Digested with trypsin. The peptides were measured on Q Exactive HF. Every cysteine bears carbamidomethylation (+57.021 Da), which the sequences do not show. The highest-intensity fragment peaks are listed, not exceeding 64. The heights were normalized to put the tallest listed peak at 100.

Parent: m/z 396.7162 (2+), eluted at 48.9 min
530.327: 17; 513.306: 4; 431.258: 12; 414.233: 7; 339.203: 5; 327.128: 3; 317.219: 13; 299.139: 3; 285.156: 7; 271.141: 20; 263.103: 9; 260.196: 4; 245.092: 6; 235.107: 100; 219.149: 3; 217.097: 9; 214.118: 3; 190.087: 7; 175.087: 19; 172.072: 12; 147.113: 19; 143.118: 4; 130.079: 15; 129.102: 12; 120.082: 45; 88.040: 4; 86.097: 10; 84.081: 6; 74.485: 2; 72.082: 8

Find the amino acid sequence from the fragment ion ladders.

Converting the precursor at m/z 396.7162 (2+) to neutral mass gives 791.418 Da.

y ladder, read from the C-terminal end, beginning with water plus a proton (19.018):
y1 147.113: +128.095 = K
y2 260.196: +113.083 = L/I
y3 317.219: +57.023 = G
y4 431.258: +114.039 = N
y5 530.327: +99.069 = V
Last y ion to MH+: 262.10 = a gap that may be D + F, or M + M (this step gives no order)

From these steps alone: [gap 262.10]VNGLK. Any L could be I.

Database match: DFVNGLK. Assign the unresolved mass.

262.10 Da is DF, whose residues add up to 262.095.
Whole peptide: calculated 791.418 Da, measured 791.418.

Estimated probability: 0.99
Explained peaks: Imm-V = 72.082 | Imm-K-NH3 = 84.081 | Imm-L/I = 86.097 | a1+ = 88.040 | Imm-F = 120.082 | y1-H2O+ = 129.102 | y1+ = 147.113 | NG internal = 172.072 | VN internal = 214.118 | a2+ = 235.107 | b2-H2O+ = 245.092 | y2+ = 260.196 | b2+ = 263.103 | VNG internal = 271.141 | NGL internal = 285.156 | y3+ = 317.219 | y6++ = 339.203 | y4-NH3+ = 414.233 | y4+ = 431.258 | y5-NH3+ = 513.306 | y5+ = 530.327